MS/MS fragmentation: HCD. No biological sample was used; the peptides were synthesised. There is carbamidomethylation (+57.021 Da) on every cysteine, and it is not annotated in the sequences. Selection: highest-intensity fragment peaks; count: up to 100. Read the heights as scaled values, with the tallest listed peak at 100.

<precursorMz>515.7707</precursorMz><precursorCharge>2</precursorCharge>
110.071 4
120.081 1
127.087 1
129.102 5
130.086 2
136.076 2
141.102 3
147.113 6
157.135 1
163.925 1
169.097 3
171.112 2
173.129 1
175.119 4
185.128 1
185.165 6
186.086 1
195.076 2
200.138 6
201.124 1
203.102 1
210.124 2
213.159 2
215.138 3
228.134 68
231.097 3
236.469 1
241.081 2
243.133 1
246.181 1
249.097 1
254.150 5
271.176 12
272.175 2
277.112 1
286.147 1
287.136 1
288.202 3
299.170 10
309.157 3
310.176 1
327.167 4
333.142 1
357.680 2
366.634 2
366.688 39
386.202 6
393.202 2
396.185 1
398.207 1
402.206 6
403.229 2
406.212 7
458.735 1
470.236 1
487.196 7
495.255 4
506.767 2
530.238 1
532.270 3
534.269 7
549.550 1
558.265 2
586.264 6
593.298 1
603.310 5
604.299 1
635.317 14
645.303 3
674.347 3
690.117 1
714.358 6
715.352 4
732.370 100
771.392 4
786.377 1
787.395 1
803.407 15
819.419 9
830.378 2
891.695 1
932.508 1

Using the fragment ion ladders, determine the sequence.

A precursor at m/z 515.7707 with charge 2+ means a neutral mass of 1029.527 Da.

y ions read from the C-terminal end; the starting point is water plus a proton (19.018):
y1 147.113: +128.095 = K
y2 246.181: +99.068 = V
y3 406.212: +160.031 = C(+57.02)
y4 534.269: +128.057 = Q
y5 635.317: +101.048 = T
y6 732.370: +97.053 = P
y7 803.407: +71.037 = A
The whole peptide (MH+) lies 227.13 above the last y ion, matching possibly A + R, or L/I + N, or Q + V

b-ion ladder, read starting at the N-terminus, from a single proton (1.007):
b 228.134: +227.127 = possibly A + R, or L/I + N, or Q + V
b 299.170: +71.036 = A

From these steps alone: <227.127>APTQCVK.

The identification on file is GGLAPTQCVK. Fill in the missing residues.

227.127: GGL, 227.127 by calculation
Whole peptide: calculated 1029.528 Da, measured 1029.527.

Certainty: 99%
Annotation: 129.10: y1-18 | 130.09: y1-17 | 141.10: int(AP-28) | 147.11: y1 | 157.14: int(LA-28) | 169.10: int(AP) | 171.11: int(GL) | 185.13: int(LA) | 200.14: a3 | 210.12: b3-18 | 228.13: b3 | 246.18: y2 | 271.18: a4 | 299.17: b4 | 309.16: y5-18^2+ | 327.17: int(PTQ) | 357.68: y6-18^2+ | 366.69: y6^2+ | 393.20: y7-18^2+ | 402.21: y7^2+ | 406.21: y3 | 487.20: int(PTQC) | 506.77: p-18^2+ | 534.27: y4 | 586.26: int(PTQCV) | 635.32: y5 | 714.36: y6-18 | 732.37: y6 | 786.38: y7-17 | 803.41: y7